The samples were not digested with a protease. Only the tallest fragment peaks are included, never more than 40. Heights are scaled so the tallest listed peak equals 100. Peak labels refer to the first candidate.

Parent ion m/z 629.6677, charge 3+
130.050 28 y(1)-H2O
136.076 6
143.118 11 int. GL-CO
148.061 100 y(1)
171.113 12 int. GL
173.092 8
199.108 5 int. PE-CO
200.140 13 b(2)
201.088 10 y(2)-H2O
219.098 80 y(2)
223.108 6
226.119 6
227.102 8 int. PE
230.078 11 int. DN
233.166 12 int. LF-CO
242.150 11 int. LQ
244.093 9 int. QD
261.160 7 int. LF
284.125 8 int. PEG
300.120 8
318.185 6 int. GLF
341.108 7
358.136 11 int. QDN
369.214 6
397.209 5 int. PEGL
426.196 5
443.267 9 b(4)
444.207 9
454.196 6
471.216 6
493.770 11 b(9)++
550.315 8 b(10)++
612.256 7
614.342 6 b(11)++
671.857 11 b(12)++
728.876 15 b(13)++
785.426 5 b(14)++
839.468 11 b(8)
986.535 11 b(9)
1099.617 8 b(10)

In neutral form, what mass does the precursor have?
Computed: 1885.981 Da. Method: (m/z − 1.00728) × 3.

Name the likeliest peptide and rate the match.
AKKDPEGLFLQDNIVAE, probability 99%